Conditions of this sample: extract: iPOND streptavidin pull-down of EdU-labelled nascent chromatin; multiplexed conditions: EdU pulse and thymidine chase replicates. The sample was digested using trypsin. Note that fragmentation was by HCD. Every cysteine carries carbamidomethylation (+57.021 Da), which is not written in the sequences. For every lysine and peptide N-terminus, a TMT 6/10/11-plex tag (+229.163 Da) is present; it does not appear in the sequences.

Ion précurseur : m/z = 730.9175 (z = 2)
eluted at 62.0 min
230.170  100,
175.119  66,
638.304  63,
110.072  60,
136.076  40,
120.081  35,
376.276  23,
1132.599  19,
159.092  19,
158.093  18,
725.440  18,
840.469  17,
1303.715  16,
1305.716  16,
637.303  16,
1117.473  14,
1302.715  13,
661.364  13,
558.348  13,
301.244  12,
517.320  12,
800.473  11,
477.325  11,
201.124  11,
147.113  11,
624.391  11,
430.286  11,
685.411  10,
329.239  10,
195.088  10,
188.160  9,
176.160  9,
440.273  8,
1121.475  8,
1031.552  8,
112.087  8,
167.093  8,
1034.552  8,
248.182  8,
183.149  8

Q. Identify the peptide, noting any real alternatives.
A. VTQLETNLSAR, probability 0.99

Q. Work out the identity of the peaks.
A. {"imm R-NH3": 112.087, "y1-NH3": 158.093, "y1": 175.119, "whole tag": 230.170, "a1": 301.244, "b1": 329.239, "b2": 430.286, "b3": 558.348, "y6": 661.364, "b5": 800.473, "y9": 1031.552, "y10": 1132.599}

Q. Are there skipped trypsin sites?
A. Zero missed sites.

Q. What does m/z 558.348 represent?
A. m/z 558.348 is identified as b3, representing the first 3 residues (VTQ), charge 1+.

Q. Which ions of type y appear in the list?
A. y1, y6, y9 and y10.

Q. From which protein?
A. Protein hook (hook, Q24185), residues 559 to 569.